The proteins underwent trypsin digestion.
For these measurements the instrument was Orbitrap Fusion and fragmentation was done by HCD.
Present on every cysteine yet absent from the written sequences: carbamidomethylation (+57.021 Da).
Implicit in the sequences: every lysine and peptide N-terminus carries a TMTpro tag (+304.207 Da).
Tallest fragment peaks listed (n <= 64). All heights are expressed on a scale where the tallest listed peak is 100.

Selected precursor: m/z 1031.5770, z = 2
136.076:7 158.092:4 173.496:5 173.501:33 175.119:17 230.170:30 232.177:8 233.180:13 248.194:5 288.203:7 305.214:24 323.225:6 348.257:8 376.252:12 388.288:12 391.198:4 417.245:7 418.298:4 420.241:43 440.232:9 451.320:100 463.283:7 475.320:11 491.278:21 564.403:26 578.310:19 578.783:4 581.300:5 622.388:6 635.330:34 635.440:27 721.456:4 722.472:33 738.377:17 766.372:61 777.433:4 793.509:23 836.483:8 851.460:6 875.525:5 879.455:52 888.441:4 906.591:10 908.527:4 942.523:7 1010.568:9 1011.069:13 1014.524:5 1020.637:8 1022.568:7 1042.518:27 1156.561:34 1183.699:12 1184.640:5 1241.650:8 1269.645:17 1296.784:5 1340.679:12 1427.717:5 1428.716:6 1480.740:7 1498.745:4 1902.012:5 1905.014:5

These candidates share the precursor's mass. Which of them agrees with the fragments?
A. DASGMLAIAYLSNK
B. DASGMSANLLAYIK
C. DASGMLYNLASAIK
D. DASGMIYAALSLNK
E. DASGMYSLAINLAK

C, peptide DASGMLYNLASAIK.

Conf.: 0.99
Identified fragments:
m/z 451.320: y1+
m/z 766.372: b5+
m/z 879.455: b6+
m/z 420.241: b1+
m/z 1156.561: b8+
m/z 635.330: b4+
m/z 722.472: y4+
m/z 1042.518: b7+
m/z 635.440: y3+
m/z 564.403: y2+
m/z 305.214: cleaved tag
m/z 793.509: y5+
m/z 491.278: b2+
m/z 578.310: b3+
m/z 1269.645: b9+
m/z 738.377: a5+
m/z 1183.699: y8+
m/z 1340.679: b10+
m/z 906.591: y6+
m/z 1020.637: y7+
m/z 1241.650: a9+
m/z 1480.740: b12-H2O+
m/z 463.283: a2+
m/z 1022.568: precursor-H2O++
m/z 136.076: immonium Y
m/z 851.460: a6+
m/z 1428.716: b11+ isotope
m/z 1296.784: y9+
m/z 1014.524: a7+
m/z 1427.717: b11+
m/z 391.198: int. LYN
m/z 777.433: y12-H2O++
m/z 1498.745: b12+